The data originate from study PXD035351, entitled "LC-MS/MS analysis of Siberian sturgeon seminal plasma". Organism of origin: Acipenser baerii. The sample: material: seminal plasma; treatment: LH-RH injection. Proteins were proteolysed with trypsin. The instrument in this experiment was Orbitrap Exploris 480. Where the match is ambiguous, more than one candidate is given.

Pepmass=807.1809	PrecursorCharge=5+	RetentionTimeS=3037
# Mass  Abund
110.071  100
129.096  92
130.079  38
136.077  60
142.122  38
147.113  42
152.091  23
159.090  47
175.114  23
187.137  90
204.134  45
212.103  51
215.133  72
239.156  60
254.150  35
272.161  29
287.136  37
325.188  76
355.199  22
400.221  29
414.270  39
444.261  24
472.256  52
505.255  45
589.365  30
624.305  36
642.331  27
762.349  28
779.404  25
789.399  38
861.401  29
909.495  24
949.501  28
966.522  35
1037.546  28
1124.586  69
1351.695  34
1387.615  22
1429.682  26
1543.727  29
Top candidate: LTGQITGLTPGEHGFHVHAFGDNTN[+0.9840]GC[+45.9877]VSAGPHFNPLGK
How sure: low, 55%
Alternative assignments: LTGQITGLTPGEHGFHVHAFGDN[+0.9840]TNGC[+45.9877]VSAGPHFNPLGK (very low, 15%); LTGQITGLTPGEHGFHVHAFGDNTNGC[+45.9877]VSAGPHFNPLGK picked at isotope +1 (very low, 10%); other (very low, 20%)
Observed mass: 4030.868 Da
Identified fragments, assuming the first: 110.071: Imm-H, 147.113: y1, 204.134: y2, 254.150: b3-H2O, 272.161: b3, 287.136: int TGQ, 325.188: int NPL, 400.221: b4, 414.270: y4, 472.256: int FNPL, 909.495: y8, 949.501: y9-NH3, 966.522: y9, 1037.546: y10, 1124.586: y11, 1429.682: y14